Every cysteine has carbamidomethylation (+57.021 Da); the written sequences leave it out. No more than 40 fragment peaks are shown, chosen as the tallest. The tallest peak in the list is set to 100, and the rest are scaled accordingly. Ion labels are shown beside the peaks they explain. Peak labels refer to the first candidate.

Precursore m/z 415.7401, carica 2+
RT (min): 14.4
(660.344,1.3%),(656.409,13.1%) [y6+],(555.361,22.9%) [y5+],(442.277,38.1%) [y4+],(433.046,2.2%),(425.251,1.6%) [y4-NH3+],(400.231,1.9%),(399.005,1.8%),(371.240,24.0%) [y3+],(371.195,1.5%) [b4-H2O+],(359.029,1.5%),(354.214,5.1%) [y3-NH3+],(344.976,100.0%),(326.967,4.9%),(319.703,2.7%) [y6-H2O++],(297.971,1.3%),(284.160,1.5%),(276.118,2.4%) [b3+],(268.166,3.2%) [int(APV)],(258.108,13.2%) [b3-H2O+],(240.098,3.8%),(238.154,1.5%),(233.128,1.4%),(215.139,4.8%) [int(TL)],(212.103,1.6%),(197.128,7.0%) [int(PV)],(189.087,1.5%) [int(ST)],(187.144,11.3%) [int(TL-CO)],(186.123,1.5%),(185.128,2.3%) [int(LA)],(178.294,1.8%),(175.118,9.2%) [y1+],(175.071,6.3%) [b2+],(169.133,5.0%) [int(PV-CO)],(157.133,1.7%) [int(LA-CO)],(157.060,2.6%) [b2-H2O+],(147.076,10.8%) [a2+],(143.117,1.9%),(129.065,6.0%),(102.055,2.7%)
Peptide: SSTLAPVR [confident]
Molecular formula: C35H63N11O12; Monoisotopic mass: 829.4658 Da; Intensity explained: 58%; Cleavages seen: 5 of 7; Neutral mass: 829.466 Da; Residues whose order the peaks leave open: P6-V7

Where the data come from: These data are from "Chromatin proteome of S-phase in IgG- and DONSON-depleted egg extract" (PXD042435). Origin (species): Xenopus laevis. Sample details: material: egg extract replicating chromatin; fraction: band 02. Digestion of the proteins employed trypsin. Measurements were performed with Orbitrap Fusion Lumos as the instrument.